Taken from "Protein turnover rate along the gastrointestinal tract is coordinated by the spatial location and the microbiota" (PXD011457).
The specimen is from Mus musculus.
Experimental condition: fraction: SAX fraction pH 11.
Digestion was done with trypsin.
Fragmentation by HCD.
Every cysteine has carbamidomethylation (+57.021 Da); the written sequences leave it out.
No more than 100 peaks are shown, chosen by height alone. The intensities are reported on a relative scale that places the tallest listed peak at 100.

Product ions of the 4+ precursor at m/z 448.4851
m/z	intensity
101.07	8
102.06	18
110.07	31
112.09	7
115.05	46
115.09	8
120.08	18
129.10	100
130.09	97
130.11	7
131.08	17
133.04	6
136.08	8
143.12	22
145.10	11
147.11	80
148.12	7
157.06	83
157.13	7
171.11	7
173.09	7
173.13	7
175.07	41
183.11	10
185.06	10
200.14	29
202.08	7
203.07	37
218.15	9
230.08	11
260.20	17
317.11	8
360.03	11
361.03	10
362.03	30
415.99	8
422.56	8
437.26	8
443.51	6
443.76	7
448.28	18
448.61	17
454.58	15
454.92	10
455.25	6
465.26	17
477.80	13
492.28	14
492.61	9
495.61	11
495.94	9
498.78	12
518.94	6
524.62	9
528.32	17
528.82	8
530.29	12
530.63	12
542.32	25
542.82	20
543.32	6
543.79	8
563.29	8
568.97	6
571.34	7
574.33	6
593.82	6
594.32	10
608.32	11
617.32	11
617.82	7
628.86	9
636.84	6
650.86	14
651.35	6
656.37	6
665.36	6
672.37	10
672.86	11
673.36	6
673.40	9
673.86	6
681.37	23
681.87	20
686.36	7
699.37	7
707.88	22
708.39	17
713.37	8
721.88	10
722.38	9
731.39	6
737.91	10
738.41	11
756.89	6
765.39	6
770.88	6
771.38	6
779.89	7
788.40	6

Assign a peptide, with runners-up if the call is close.
SDNLTRACSLVREAAK
Probability: 0.99

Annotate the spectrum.
102.06 imm E | 112.09 imm R-NH3 | 129.10 y1-H2O+ | 130.09 y1-NH3+ | 130.11 y1-H2O+ M+1 | 133.04 imm C(cam) | 145.10 y3++ | 147.11 y1+ | 148.12 y1+ M+1 | 175.07 a2+ | 185.06 b2-H2O+ | 200.14 y2-H2O+ | 203.07 b2+ | 218.15 y2+ | 317.11 b3+ | 437.26 y8++ | 454.58 y12+++ | 454.92 y12+++ M+1 | 455.25 y12+++ M+2 | 492.28 y13+++ | 492.61 y13+++ M+1 | 530.29 y14+++ | 530.63 y14+++ M+1 | 543.79 y10-H2O++ | 574.33 y5+ | 656.37 y6-NH3+ | 672.37 y12-H2O++ | 672.86 y12-NH3++ | 673.40 y6+ | 681.37 y12++ | 681.87 y12++ M+1 | 737.91 y13++ | 738.41 y13++ M+1

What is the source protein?
Omega-amidase NIT2 (Nit2, Q9JHW2), residues 18 to 33.

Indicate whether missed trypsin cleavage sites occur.
Count: 2. Location: after R6 and R12.